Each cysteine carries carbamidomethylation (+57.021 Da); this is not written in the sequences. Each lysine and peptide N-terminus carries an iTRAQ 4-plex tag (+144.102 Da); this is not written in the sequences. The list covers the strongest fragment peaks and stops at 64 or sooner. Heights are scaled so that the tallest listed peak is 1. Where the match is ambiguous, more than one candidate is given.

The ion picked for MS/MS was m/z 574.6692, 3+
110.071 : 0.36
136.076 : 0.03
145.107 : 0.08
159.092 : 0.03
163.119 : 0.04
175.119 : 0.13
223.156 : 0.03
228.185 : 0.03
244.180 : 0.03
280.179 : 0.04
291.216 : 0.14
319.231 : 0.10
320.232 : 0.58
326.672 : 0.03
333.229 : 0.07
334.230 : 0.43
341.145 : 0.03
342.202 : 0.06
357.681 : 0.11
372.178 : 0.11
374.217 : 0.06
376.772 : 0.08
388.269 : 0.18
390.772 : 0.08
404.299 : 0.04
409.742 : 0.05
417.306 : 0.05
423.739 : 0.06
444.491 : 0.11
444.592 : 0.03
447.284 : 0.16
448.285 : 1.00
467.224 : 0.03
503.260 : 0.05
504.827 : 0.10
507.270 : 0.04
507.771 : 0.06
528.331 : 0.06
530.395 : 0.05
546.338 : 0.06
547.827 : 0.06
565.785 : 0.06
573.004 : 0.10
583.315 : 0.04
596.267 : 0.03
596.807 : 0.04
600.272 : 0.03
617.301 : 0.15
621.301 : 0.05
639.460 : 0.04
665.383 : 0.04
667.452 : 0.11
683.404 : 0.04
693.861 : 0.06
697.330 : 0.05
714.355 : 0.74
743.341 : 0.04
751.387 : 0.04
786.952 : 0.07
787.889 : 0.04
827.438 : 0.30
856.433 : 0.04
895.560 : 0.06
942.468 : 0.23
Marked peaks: 175.119 = y1 +R, 374.217 = y3 +QA, 503.260 = y4 +E, 617.301 = y5 +N, 714.355 = y6 +P, 357.681 = y6++, 827.438 = y7 +L, 942.468 = y8 +D, 596.807 = y10++ +HI, 417.306 = b1 +K, 530.395 = b2 +I, 667.452 = b3 +H, 334.230 = b3++, 390.772 = b4++ +I, 895.560 = b5 +D, 448.285 = b5++, 504.827 = b6++ +L, 600.272 = y5-NH3, 697.330 = y6-NH3, 639.460 = a3, 341.145 = int PNE, 342.202 = int IDL, 110.071 = immonium H, 145.107 = tag ion
Best candidate: KIHIDLPNEQAR
P(correct): 99%
Mods: only the fixed ones; Calculated mass: 1720.9828 Da; Precursor error: +1.7 ppm; Matched intensity: 59%; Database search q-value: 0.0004; From protein: 26S proteasome regulatory subunit 10B (PSMC6, P62333); Protein positions: 298-309; Measured neutral mass: 1720.986 Da

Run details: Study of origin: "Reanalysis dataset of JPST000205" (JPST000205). Origin (species): Homo sapiens. The sample: strain: HCT116; material: cells; health: colorectal cancer; itraq mix: metastatic clone (116, 117) vs non-metastatic parent clone (114, 115). Digest: trypsin. The mass spectrometer was LTQ Orbitrap Velos.